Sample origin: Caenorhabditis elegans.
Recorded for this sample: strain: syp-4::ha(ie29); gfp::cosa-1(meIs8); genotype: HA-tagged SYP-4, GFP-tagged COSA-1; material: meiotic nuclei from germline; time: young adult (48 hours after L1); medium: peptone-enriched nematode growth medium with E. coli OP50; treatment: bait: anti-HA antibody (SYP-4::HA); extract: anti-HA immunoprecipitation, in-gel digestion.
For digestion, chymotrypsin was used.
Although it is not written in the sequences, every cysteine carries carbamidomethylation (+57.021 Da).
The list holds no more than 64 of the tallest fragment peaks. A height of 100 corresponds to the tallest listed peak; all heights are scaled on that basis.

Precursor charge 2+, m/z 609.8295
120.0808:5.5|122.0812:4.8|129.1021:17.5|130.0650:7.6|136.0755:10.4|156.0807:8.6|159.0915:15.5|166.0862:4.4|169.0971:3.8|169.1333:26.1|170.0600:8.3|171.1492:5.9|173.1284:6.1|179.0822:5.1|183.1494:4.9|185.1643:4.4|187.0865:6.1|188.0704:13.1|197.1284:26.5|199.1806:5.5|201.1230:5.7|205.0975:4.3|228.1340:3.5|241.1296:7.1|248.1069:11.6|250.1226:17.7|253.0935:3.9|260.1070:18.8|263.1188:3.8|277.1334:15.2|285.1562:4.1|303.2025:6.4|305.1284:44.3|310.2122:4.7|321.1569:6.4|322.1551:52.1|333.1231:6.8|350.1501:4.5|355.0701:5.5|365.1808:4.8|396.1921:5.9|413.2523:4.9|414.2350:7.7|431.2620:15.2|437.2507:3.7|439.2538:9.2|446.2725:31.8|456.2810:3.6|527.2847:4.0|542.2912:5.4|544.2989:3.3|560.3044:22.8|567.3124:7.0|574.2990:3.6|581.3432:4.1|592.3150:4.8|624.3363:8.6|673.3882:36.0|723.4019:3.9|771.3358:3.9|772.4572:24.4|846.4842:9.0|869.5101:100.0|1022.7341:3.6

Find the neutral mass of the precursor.
1217.644 Da, the result of (m/z minus 1.00728) times 2.

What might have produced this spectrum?
WYPVIEQGVK
Conf.: secure

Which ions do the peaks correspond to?
129.10: y1-H2O+ | 136.08: imm. Y | 159.09: imm. W | 169.13: int(PV-CO) | 197.13: int(PV) | 285.16: int(QGV) | 303.20: y3+ | 310.21: int(PVI) | 322.16: a2+ | 350.15: b2+ | 413.25: y4-H2O+ | 414.24: y4-NH3+ | 431.26: y4+ | 439.25: int(PVIE) | 542.29: y5-H2O+ | 560.30: y5+ | 567.31: int(PVIEQ) | 624.34: int(PVIEQG) | 673.39: y6+ | 772.46: y7+ | 869.51: y8+

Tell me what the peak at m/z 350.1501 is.
The identity of the m/z 350.1501 peak is b2+: the first 2 residues (WY), charge 1+.